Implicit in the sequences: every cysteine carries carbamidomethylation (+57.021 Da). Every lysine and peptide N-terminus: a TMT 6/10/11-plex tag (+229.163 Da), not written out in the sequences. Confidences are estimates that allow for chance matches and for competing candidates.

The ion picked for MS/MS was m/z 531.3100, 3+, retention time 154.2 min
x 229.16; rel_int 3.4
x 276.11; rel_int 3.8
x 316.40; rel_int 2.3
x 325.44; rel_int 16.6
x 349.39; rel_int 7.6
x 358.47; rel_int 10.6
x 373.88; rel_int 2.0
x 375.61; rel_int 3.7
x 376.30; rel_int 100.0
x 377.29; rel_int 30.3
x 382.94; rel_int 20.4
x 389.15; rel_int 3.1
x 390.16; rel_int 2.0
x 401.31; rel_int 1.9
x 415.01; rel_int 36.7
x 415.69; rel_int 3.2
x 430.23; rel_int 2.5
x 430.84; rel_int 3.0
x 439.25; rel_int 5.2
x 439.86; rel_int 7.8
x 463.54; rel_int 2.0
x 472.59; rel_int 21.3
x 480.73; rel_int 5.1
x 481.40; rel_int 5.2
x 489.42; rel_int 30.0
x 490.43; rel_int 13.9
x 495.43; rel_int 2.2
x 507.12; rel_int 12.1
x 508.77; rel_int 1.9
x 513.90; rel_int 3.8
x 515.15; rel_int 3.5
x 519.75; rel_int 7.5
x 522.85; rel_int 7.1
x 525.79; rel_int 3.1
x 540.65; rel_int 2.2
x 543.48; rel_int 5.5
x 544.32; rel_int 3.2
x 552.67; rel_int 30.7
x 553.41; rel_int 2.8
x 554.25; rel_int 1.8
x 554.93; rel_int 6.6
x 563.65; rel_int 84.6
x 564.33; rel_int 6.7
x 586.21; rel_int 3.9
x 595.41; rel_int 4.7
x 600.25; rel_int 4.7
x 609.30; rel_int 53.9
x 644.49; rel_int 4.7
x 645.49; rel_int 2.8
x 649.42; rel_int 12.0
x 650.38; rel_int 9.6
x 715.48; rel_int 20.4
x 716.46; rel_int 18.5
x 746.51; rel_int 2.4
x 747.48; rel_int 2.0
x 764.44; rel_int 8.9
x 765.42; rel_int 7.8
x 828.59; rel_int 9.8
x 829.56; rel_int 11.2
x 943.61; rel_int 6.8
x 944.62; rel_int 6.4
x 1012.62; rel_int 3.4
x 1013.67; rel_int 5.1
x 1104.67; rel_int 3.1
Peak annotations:
- 376.30: y1
- 489.42: y2
- 649.42: y3
- 325.44: y3++
- 764.44: y4
- 382.94: y4++
- 439.25: y5++
- 644.49: b4
- 715.48: b5
- 358.47: b5++
- 828.59: b6
- 415.01: b6++
- 943.61: b7
- 472.59: b7++
- 552.67: b8++
- 609.30: b9++
- 746.51: y4-H2O
- 377.29: y1 13C
Match: AIETALDCLK 99%
Mass error: +1.6 ppm; Share of listed intensity explained: 58%; From protein: Transformation/transcription domain-associated protein (TRRAP, Q9Y4A5); Location: 942-951; Species: Homo sapiens

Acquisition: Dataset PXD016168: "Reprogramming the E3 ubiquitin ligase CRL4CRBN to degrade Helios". Biological source: Homo sapiens. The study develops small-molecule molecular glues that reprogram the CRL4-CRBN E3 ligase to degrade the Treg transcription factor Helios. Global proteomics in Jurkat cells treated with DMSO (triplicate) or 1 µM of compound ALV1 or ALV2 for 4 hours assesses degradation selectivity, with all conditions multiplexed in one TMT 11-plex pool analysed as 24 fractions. The sample: run type: fraction series; strain: Jurkat; material: cells; health: T-cell acute lymphoblastic leukemia cell line; time: 4 hours; tmt channels: vehicle (DMSO) x3, ALV1 1 µM, ALV2 1 µM; fraction: 13. The protease here was trypsin. Fragmentation: CID; instrument: Orbitrap Fusion Lumos. Fragment masses are of low resolution, good to about 0.5 m/z.